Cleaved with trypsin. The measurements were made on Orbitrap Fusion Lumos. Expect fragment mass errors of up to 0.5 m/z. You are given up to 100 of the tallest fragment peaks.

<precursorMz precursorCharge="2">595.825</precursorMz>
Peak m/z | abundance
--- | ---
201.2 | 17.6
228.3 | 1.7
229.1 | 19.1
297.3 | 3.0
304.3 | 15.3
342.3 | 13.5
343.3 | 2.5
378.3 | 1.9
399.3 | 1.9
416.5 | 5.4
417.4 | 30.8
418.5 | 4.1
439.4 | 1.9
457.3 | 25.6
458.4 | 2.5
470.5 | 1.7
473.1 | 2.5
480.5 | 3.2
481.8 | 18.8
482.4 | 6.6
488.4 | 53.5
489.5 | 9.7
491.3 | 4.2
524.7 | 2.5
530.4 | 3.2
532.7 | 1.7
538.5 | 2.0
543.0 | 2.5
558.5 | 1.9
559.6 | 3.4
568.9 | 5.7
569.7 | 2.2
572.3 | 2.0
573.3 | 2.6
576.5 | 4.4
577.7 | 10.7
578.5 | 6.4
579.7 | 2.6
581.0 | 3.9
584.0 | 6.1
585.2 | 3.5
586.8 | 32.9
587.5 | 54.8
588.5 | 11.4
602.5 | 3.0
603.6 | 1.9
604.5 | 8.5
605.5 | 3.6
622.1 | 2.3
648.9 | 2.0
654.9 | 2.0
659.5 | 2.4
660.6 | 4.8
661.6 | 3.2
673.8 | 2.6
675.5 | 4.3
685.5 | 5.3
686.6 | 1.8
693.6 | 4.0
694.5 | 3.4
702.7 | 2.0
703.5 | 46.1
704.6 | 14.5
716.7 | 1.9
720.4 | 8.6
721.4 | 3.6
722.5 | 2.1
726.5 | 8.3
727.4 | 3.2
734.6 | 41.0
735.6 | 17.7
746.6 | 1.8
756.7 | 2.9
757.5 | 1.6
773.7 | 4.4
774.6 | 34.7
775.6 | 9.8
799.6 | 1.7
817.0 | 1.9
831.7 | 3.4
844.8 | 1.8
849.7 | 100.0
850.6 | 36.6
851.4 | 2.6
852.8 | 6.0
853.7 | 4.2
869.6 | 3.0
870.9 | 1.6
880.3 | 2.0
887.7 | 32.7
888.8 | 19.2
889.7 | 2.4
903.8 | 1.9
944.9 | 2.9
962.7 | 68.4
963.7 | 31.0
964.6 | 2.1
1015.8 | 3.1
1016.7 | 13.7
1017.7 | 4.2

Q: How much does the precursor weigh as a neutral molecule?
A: Neutral mass: 1189.635 Da; formula: (m/z − 1.00728) × 2.

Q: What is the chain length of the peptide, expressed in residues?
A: It has 10 residues.

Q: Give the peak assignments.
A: 849.7 -> y7 | 962.7 -> y8 | 587.5 -> y5 | 488.4 -> y4 | 703.5 -> b6 | 734.6 -> y6 | 850.6 -> y7 isotope | 774.6 -> b7 | 586.8 -> precursor-H2O(2+) | 887.7 -> b8 | 963.7 -> y8 isotope | 417.4 -> y3 | 457.3 -> b4 | 888.8 -> b8 isotope | 229.1 -> b2 | 481.8 -> y8(2+) | 735.6 -> y6 isotope | 201.2 -> a2 | 304.3 -> y2 | 704.6 -> b6 isotope | 1016.7 -> b9 | 342.3 -> b3 | 588.5 -> y5 isotope | 775.6 -> b7 isotope | 489.5 -> y4 isotope | 604.5 -> b5 | 685.5 -> b6-H2O | 576.5 -> a5 | 675.5 -> a6 | 1017.7 -> b9 isotope | 418.5 -> y3 isotope | 605.5 -> b5 isotope | 831.7 -> y7-H2O | 869.6 -> b8-H2O | 458.4 -> b4 isotope | 538.5 -> y9(2+) | 686.6 -> b6-H2O isotope

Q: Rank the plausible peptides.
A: DLLDFVALER
Estimated confidence: near certain

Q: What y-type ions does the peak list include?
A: y2, y3, y4, y5, y6, y7, y8 and y9.

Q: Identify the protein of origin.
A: Cation-transporting P-type ATPase C-terminal domain-containing protein (SELMODRAFT_421485, D8SFF5), residues 53 to 62; the same sequence is also encoded elsewhere (other genes: 2).

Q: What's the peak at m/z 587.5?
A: The ion observed at m/z 587.5 is y5. It represents the last 5 residues (VALER), charge 1+.